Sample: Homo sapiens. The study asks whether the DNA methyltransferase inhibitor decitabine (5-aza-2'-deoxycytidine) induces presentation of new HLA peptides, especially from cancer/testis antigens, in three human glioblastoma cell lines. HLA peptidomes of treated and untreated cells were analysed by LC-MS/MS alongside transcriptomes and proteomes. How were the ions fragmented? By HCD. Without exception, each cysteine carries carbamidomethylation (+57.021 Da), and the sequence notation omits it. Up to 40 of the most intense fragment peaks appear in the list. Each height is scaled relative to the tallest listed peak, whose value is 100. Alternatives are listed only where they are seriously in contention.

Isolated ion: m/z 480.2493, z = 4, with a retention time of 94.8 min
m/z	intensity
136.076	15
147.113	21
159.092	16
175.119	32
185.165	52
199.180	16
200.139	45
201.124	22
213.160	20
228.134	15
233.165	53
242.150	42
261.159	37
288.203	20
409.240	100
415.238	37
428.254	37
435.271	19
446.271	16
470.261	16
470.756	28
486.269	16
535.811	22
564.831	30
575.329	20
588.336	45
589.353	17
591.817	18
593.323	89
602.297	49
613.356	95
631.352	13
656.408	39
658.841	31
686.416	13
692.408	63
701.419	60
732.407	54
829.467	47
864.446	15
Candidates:
  [Carbamyl]-LKGEMMDLQHGSLFLR (prob. 99%)
Theoretical neutral mass: 1916.9601 Da
Precursor mass error: +4.2 ppm
Explained intensity: 33%
Bonds covered: 8 of 15
From protein: L-lactate dehydrogenase A chain (LDHA, P00338)
Location: 58-73
Marked peaks: 593.323 is y10²⁺, 692.408 is y6, 602.297 is b5, 829.467 is y7, 415.238 is y7²⁺, 175.119 is y1, 658.841 is y11²⁺, 470.756 is y8-NH3²⁺, 535.811 is y9²⁺, 288.203 is y2, 435.271 is y3, 470.261 is y8-H2O²⁺